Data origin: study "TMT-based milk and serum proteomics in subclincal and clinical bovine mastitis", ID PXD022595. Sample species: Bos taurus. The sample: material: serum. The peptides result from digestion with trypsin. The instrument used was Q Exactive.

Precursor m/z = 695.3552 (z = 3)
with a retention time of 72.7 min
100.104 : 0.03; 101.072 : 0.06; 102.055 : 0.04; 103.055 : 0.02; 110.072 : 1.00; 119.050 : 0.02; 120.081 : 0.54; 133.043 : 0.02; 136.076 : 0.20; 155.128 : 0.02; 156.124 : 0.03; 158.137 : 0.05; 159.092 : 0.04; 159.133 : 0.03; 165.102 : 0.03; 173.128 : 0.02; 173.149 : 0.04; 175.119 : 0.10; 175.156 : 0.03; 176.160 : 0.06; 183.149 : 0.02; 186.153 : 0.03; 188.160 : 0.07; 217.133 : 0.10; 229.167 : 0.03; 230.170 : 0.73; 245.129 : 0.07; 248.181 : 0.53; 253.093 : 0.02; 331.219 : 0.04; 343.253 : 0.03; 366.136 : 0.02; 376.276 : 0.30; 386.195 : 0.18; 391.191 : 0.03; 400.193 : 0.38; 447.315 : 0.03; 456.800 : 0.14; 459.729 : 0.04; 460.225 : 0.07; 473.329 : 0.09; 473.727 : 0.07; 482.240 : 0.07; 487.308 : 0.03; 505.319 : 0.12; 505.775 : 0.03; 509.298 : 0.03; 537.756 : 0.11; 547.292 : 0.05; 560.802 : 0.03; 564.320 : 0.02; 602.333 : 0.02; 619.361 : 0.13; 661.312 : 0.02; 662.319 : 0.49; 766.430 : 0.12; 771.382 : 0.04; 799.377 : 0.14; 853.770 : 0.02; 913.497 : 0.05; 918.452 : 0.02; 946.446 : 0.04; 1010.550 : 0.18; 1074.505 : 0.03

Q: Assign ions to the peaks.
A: 376.28 is y1 | 505.32 is y2 | 619.36 is y3 | 766.43 is y4 | 913.50 is y5 | 1010.55 is y6 | 505.78 is y6++ | 331.22 is b1 | 547.29 is b3 | 662.32 is b4 | 799.38 is b5 | 400.19 is b5++ | 946.45 is b6 | 473.73 is b6++ | 1074.51 is b7 | 537.76 is b7++ | 487.31 is y2-H2O | 602.33 is y3-NH3 | 560.80 is y7-H2O++ | 391.19 is b5-H2O++ | 771.38 is a5 | 918.45 is a6 | 217.13 is int PF-CO | 245.13 is int PF | 253.09 is int DH | 101.07 is Imm-Q | 102.06 is Imm-E | 110.07 is Imm-H | 120.08 is Imm-F | 230.17 is whole tag

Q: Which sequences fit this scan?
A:
1. [TMT6plex]-TSEDHFQPFFNEK[TMT6plex] (0.99)